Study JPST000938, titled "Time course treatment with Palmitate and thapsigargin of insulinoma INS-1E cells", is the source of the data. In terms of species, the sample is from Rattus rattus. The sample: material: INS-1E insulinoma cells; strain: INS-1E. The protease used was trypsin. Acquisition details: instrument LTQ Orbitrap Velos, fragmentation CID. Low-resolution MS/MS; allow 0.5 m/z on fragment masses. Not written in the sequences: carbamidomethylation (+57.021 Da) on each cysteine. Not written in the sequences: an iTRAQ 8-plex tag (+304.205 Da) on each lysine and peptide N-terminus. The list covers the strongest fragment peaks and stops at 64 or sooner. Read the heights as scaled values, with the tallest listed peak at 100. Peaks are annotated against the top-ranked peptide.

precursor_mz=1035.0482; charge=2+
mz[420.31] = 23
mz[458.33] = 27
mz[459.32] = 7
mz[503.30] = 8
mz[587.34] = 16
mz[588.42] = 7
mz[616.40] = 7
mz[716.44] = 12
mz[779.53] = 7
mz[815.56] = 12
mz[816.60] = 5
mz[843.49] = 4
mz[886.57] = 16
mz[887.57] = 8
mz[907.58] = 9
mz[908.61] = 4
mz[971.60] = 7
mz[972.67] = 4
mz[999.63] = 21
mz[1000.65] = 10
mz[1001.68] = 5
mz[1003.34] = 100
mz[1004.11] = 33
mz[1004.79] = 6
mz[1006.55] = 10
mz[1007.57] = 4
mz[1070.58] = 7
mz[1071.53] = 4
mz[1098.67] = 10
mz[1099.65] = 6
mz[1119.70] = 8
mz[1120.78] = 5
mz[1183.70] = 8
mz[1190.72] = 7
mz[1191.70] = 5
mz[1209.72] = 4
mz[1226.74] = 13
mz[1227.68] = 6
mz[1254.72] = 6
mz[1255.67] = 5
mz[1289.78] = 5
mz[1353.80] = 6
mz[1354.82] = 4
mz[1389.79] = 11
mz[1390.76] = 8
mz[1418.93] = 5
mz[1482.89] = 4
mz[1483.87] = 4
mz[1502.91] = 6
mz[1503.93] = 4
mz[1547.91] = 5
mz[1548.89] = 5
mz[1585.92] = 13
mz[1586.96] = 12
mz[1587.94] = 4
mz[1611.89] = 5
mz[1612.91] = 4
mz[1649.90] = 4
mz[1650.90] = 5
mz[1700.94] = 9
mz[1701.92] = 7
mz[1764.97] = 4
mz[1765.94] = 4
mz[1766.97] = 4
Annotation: y4+ = 458.33; b1+ = 420.31; y9+ = 999.63; y5+ = 587.34; y8+ = 886.57; y11+ = 1226.74; y6+ = 716.44; y7+ = 815.56; y12+ = 1389.79; y9+ isotope = 1000.65; y10+ = 1098.67; y12+ isotope = 1390.76; b7+ = 1183.70; y8+ isotope = 887.57; b5+ = 971.60; b6+ = 1070.58; y4+ isotope = 459.32; y5+ isotope = 588.42; b8+ = 1254.72; y10+ isotope = 1099.65; b9+ = 1353.80; y11+ isotope = 1227.68; y13+ = 1502.91; b11+ = 1611.89; b8+ isotope = 1255.67; y7+ isotope = 816.60; b10+ = 1482.89; b10+ isotope = 1483.87; b4+ = 843.49; y14+ = 1649.90; y11-NH3+ = 1209.72; b9+ isotope = 1354.82; b6+ isotope = 1071.53; y13+ isotope = 1503.93; b11+ isotope = 1612.91; b5+ isotope = 972.67
Call: DM(ox)LYQVLAVEEPSVR
Match confidence: very strong, 99%
Could also be: nothing close
Chemical formula: C84[13C]7H149N22[15N]O29S
Theoretical neutral mass: 2068.0817 Da
Mass error: +0.0 ppm
Bonds covered: 11 of 14
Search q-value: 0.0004
Observed mass: 2068.082 Da